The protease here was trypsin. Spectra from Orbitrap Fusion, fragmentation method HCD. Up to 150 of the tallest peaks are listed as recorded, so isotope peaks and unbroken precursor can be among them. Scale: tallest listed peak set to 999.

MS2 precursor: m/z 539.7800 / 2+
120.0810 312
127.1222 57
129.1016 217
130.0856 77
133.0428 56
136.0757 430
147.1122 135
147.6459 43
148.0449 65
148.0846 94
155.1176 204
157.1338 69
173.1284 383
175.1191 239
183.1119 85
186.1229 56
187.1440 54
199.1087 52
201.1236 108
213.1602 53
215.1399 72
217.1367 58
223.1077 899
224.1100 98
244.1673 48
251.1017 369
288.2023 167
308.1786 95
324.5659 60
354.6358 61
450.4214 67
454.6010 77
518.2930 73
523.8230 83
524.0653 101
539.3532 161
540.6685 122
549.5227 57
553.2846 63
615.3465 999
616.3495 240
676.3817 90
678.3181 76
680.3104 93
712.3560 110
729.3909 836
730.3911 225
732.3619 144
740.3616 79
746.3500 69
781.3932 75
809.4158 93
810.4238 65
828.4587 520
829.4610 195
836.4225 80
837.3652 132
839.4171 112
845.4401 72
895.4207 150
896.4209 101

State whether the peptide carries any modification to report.
None.

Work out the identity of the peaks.
175.1191 (y_1 +R) | 288.2023 (y_2 +L) | 518.2930 (y_4 +TE) | 615.3465 (y_5 +P) | 308.1786 (y_5²⁺) | 729.3909 (y_6 +N) | 828.4587 (y_7 +V) | 251.1017 (b_2 +SY) | 712.3560 (y_6-NH3) | 223.1077 (a_2) | 199.1087 (internal PT) | 136.0757 (immonium Y) | 224.1100 (a_2+i) | 616.3495 (y_5+i) | 730.3911 (y_6+i) | 829.4610 (y_7+i)

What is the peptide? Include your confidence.
SYVNPTELR (99%)

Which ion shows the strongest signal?
m/z 615.3465 represents y_5, namely the last 5 residues (PTELR), charge 1+.

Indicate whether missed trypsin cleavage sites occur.
Missed sites: 0.

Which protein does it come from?
Ral GTPase-activating protein subunit beta (RALGAPB, Q86X10), residues 603 to 611.

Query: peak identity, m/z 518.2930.
m/z 518.2930 is assigned as y_4, that is, the last 4 residues (TELR), charge 1+.